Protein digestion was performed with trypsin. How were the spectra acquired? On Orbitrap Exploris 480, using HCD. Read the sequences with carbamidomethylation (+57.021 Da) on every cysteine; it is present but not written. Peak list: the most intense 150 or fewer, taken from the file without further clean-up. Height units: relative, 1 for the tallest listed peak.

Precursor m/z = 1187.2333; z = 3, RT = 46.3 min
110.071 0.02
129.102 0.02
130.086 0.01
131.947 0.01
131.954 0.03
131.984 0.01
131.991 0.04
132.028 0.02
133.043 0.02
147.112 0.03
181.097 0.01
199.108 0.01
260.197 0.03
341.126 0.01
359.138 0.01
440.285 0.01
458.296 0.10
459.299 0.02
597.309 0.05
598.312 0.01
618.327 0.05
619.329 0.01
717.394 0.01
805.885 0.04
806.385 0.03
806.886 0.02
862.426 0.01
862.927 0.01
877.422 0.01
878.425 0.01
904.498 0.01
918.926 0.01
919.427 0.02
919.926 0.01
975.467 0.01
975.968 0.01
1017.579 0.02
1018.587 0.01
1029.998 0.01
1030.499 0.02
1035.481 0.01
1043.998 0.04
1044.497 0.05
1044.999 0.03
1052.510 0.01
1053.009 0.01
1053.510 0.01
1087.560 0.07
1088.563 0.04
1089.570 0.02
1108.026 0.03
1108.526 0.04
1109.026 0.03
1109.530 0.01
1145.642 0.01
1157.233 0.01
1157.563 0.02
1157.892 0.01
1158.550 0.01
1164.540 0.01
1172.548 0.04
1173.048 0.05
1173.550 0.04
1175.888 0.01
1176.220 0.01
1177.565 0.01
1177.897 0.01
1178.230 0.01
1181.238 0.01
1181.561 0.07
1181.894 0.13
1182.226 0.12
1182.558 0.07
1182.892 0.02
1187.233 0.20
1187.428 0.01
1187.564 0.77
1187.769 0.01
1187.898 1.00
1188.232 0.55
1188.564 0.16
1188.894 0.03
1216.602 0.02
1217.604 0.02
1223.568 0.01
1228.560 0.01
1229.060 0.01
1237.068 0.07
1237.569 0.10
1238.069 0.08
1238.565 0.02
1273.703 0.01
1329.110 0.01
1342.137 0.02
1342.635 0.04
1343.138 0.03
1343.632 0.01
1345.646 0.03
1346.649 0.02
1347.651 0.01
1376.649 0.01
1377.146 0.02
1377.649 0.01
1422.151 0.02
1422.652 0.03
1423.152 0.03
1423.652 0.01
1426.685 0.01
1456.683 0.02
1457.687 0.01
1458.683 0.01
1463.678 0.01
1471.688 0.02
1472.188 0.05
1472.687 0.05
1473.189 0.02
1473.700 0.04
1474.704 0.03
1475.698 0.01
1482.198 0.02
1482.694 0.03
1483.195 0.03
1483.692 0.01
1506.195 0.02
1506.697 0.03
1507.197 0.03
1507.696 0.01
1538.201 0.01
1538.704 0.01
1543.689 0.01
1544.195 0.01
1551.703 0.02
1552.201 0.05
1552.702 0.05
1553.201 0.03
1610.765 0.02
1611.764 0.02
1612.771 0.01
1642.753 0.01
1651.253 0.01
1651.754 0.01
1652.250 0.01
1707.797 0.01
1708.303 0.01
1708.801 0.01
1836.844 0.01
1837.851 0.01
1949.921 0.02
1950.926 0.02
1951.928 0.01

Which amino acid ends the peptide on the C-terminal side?
Lysine (K).

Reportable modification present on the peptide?
Modifications to report: none.

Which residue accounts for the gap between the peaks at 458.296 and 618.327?
Gap: 160.031 | Match: cysteine (C) with carbamidomethylation | Residue mass: 160.031

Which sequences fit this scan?
SPQQRPPLLQQCCNELHQEEPLCVCPTLK
Confidence in the match: 99%

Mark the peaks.
- 110.07: Imm-H
- 129.10: y1-H2O
- 130.09: y1-NH3
- 133.04: Imm-C(cam)
- 147.11: y1
- 181.10: int. PT-H2O
- 199.11: int. PT
- 260.20: y2
- 341.13: int. CPT-H2O
- 359.14: int. CPT
- 440.29: y4-H2O
- 458.30: y4
- 459.30: y4 13C
- 597.31: b5
- 598.31: b5 13C
- 618.33: y5
- 619.33: y5 13C
- 717.39: y6
- 805.89: y13++
- 806.39: y13++ 13C
- 806.89: y13++ 13C2
- 862.43: y14++
- 862.93: y14++ 13C
- 877.42: y7
- 878.43: y7 13C
- 904.50: b8
- 918.93: b15++
- 919.43: b15++ 13C
- 919.93: b15++ 13C2
- 975.47: b16++
- 975.97: b16++ 13C
- 1017.58: b9
- 1018.59: b9 13C
- 1035.48: b17-NH3++
- 1044.00: b17++
- 1044.50: b17++ 13C
- 1045.00: b17++ 13C2
- 1087.56: y9
- 1088.56: y9 13C
- 1089.57: y9 13C2
- 1108.03: b18++
- 1108.53: b18++ 13C
- 1109.03: b18++ 13C2
- 1109.53: b18++ 13C3
- 1145.64: b10
- 1172.55: b19++
- 1173.05: b19++ 13C
- 1173.55: b19++ 13C2
- 1181.24: precursor-H2O+++
- 1181.56: precursor-NH3+++
- 1181.89: precursor-NH3+++ 13C
- 1182.23: precursor-NH3+++ 13C2
- 1182.56: precursor-NH3+++ 13C3
- 1187.23: precursor+++
- 1187.56: precursor+++ 13C
- 1187.90: precursor+++ 13C2
- 1188.23: precursor+++ 13C3
- 1216.60: y10
- 1217.60: y10 13C
- 1228.56: b20-NH3++
- 1229.06: b20-NH3++ 13C
- 1237.07: b20++
- 1237.57: b20++ 13C
- 1238.07: b20++ 13C2
- 1238.57: b20++ 13C3
- 1273.70: b11
- 1342.14: b22++
- 1342.64: b22++ 13C
- 1343.14: b22++ 13C2
- 1343.63: b22++ 13C3
- 1345.65: y11
- 1346.65: y11 13C
- 1347.65: y11 13C2
- 1422.15: b23++
- 1422.65: b23++ 13C
- 1423.15: b23++ 13C2
- 1423.65: b23++ 13C3
- 1456.68: y12-NH3
- 1457.69: y12-NH3 13C
- 1458.68: y12-NH3 13C2
- 1471.69: b24++
- 1472.19: b24++ 13C
- 1472.69: b24++ 13C2
- 1473.19: b24++ 13C3
- 1482.20: y24++
- 1482.69: y24++ 13C
- 1483.20: y24++ 13C2
- 1483.69: y24++ 13C3
- 1551.70: b25++
- 1552.20: b25++ 13C
- 1552.70: b25++ 13C2
- 1553.20: b25++ 13C3
- 1610.77: y13
- 1611.76: y13 13C
- 1612.77: y13 13C2
- 1707.80: b14
- 1708.80: b14 13C
- 1836.84: b15
- 1837.85: b15 13C
- 1949.92: b16
- 1950.93: b16 13C
- 1951.93: b16 13C2